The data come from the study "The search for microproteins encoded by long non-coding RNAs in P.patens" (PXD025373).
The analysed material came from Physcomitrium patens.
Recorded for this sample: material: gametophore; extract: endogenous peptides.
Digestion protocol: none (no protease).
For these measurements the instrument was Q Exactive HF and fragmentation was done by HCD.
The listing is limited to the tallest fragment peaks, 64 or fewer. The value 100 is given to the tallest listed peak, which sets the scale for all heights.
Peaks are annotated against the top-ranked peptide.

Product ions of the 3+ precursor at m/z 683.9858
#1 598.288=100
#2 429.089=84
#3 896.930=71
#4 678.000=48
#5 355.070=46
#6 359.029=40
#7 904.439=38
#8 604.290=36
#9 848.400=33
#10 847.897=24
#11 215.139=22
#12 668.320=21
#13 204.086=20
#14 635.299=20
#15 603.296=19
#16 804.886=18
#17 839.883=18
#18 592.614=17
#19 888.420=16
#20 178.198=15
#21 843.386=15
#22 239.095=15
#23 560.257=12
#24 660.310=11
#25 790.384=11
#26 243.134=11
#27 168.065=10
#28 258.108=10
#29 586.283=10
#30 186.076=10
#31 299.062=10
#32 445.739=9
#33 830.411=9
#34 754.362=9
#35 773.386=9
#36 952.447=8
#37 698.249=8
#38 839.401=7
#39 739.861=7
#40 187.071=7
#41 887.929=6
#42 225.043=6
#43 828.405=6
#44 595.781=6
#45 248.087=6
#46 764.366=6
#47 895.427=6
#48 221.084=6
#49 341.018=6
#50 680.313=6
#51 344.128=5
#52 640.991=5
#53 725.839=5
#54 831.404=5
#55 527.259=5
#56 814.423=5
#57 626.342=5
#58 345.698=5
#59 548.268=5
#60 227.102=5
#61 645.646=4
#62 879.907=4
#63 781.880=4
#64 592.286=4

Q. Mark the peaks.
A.
248.087  y2
604.290  y10^2
754.362  y13^2
804.886  y14^2
848.400  y15^2
896.930  y16^2
598.288  y16^3
660.310  y18^3
258.108  b3
843.386  b9
828.405  b16^2
595.781  y10-NH3^2
839.401  y15-H2O^2
839.883  y15-NH3^2
887.929  y16-H2O^2
888.420  y16-NH3^2
952.447  y17-H2O^2
586.283  int. PSTGKD

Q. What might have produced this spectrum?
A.
1) AGEPSTGKDERNLGDKFND - secure, 99%